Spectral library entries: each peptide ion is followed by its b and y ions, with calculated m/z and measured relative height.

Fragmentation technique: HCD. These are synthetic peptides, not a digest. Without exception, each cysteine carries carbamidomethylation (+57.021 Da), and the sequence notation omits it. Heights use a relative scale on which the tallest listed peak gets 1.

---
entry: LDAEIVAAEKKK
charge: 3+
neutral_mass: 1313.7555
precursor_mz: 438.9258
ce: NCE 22
mz: [147.113,229.118,300.155,337.713,387.248,403.303,429.198,443.790,508.311,532.345,542.282,543.830,601.343,603.382,674.420,773.488,886.572]
intensity: [0.030,0.240,0.020,0.020,0.030,0.010,0.040,0.110,0.110,0.010,0.020,0.920,1.000,0.040,0.080,0.050,0.020]
assignment: ["y1","b2","b3","y6 2+","y7 2+","y3","b4","y8 2+","y9 2+","y4","b5","y10 2+","y11 2+","y5","y6","y7","y8"]

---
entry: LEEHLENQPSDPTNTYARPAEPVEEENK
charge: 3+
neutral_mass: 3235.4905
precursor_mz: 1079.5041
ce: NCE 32
mz: [147.113,243.134,261.156,390.198,509.235,519.241,622.320,648.284,695.318,751.362,766.373,816.897,844.405,853.387,865.405,873.918,924.442,972.969,993.464,1030.482,1044.484,1048.488,1122.524,1132.533,1141.537,1177.548,1186.554,1197.054,1243.575,1245.580,1292.575,1295.114,1297.638,1308.096,1359.636,1364.638,1424.157,1433.168,1488.678,1497.689,1545.700,1632.786,1746.829,1944.930]
intensity: [0.127,0.056,0.380,0.113,0.465,0.155,0.465,0.113,0.014,0.366,0.014,0.014,0.268,0.014,0.197,0.042,0.014,1.000,0.620,0.070,0.014,0.056,0.803,0.028,0.127,0.085,0.028,0.113,0.183,0.014,0.296,0.028,0.070,0.183,0.042,0.099,0.042,0.028,0.056,0.014,0.028,0.028,0.014,0.042]
assignment: ["y1","b2","y2","y3","b4","y4","b5","y5","b12 2+","b6","y13 2+","y14 2+","y7","b15 2+","b7","y15 2+","y16 2+","y17 2+","b8","y18 2+","y9","b18 2+","y20 2+","b20 2+","y10","b10","y21 2+","b21 2+","y22 2+","b22 2+","b11","b23 2+","y11","y23 2+","b24 2+","y24 2+","b25 2+","y25 2+","b26 2+","y26 2+","b27 2+","y14","y15","y17"]

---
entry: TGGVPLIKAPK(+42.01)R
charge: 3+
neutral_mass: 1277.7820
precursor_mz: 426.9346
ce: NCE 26
mz: [159.076,175.119,216.098,221.642,257.161,315.166,321.208,377.750,434.292,442.277,482.819,513.314,525.303,532.353,560.864,589.374,641.409,754.493,867.577,964.630]
intensity: [0.100,0.010,0.120,0.010,0.010,0.030,0.030,0.040,0.030,0.120,1.000,0.190,0.020,0.040,0.240,0.590,0.220,0.120,0.030,0.060]
assignment: ["b2","y1","b3","y3 2+","y4 2+","b4","y5 2+","y6 2+","y7 2+","y3","y8 2+","y4","b6","y9 2+","y10 2+","y11 2+","y5","y6","y7","y8"]

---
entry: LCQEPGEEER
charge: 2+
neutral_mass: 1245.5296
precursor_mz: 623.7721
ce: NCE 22
mz: [175.119,274.122,304.162,358.664,402.181,433.204,487.215,531.223,562.247,567.230,619.268,628.276,716.321,814.340,845.364,943.383,973.422,1072.425,1133.453]
intensity: [0.030,0.660,0.040,0.030,0.190,0.050,0.110,0.550,0.010,0.420,0.050,0.010,1.000,0.020,0.250,0.020,0.520,0.010,0.010]
assignment: ["y1","b2","y2","y6 2+","b3","y3","y8 2+","b4","y4","y9 2+","y5","b5","y6","b7","y7","b8","y8","b9","y9"]

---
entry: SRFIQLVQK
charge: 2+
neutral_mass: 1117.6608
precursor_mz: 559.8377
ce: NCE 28
mz: [147.113,244.140,275.171,316.679,373.221,374.240,422.756,486.785,487.324,504.293,615.382,632.352,745.436,844.504,875.535,972.562]
intensity: [0.350,0.030,0.320,0.120,0.150,0.130,0.060,0.010,0.050,0.070,0.040,0.280,0.610,1.000,0.070,0.420]
assignment: ["y1","b2","y2","b5 2+","b6 2+","y3","b7 2+","b8 2+","y4","b4","y5","b5","b6","b7","y7","b8"]